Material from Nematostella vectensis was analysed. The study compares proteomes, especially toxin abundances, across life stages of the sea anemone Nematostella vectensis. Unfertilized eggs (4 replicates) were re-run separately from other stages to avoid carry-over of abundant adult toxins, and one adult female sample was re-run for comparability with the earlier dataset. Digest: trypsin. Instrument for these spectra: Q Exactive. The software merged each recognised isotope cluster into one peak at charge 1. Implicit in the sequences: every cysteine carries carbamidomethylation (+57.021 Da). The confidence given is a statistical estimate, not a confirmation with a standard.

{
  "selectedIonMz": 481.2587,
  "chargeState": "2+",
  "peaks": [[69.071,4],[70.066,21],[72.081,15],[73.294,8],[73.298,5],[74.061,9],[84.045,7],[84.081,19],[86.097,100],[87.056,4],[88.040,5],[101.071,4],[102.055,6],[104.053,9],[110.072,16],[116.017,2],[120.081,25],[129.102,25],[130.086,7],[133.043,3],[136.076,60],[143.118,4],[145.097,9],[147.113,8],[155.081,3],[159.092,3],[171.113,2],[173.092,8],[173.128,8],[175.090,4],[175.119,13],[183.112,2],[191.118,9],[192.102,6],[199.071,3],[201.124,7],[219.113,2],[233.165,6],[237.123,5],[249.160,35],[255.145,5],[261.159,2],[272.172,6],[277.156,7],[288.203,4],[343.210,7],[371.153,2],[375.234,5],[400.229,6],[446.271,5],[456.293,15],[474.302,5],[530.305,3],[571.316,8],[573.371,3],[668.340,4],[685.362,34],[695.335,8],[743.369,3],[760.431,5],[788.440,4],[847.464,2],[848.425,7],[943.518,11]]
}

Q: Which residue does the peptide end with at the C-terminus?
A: R (arginine).

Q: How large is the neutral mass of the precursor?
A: Using (m/z − 1.00728) × 2, the mass is 960.503 Da.

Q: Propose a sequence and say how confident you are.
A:
  LYNDIAPR, confident

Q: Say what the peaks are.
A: 175.12 = y1 +R | 272.17 = y2 +P | 343.21 = y3 +A | 456.29 = y4 +I | 571.32 = y5 +D | 685.36 = y6 +N | 848.43 = y7 +Y | 277.16 = b2 +LY | 255.15 = y2-NH3 | 668.34 = y6-NH3 | 249.16 = a2 | 70.07 = Imm-P | 86.10 = Imm-L/I | 87.06 = Imm-N | 88.04 = Imm-D | 136.08 = Imm-Y

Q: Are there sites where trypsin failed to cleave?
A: No.

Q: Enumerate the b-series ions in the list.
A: b2.

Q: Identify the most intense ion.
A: The ion at m/z 86.097 is Imm-L/I, corresponding to the immonium ion of leucine or isoleucine.

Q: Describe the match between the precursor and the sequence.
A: The calculated m/z equals 481.2587; accordingly, the error equals 0.0 ppm.